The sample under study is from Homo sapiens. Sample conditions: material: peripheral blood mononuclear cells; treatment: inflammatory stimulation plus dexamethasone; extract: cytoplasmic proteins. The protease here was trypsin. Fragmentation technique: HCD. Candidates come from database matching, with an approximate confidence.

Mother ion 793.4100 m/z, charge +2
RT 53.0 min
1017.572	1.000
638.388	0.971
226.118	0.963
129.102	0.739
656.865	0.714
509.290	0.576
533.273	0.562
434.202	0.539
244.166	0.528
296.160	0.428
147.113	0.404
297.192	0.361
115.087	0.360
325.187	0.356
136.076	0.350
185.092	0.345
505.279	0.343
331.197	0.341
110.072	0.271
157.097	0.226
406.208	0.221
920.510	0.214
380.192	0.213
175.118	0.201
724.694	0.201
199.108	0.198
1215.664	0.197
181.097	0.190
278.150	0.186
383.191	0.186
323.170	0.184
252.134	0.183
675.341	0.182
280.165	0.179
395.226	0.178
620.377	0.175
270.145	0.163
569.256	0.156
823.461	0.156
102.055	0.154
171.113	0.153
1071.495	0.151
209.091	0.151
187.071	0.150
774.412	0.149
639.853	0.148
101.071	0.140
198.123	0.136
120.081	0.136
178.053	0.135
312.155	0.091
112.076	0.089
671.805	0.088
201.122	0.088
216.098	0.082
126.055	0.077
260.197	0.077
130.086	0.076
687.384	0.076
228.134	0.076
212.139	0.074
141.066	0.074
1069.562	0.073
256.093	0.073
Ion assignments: y1 +K at 147.113, y2 +P at 244.166, y3 +S at 331.197, y6 +PPI at 638.388, y8 +GQ at 823.461, y9 +P at 920.510, y10 +P at 1017.572, y10++ at 509.290, y12 +PT at 1215.664, y13++ +P at 656.865, b2 +GE at 187.071, b6 at 569.256, y1-H2O at 129.102, y1-NH3 at 130.086, y6-H2O at 620.377, b3-H2O at 256.093, int(PPG) at 252.134, int(PPT-H2O) at 278.150, int(PPT) at 296.160, int(QPP) at 323.170, int(PPGQ) at 380.192, int(SPPT) at 383.191, int(PPIS) at 395.226, Imm-Q at 101.071, Imm-E at 102.055
Best hit: GESPPTPPGQPPISPK, 0.90
Theoretical neutral mass: 1584.8148 Da
Source protein: Phosphatidylinositol 3,4,5-trisphosphate 5-phosphatase 1 (INPP5D, Q92835)
Protein positions: 958-973
Order not shown by the fragments: G1-E2, P5-T6, G9-Q10, P11-I13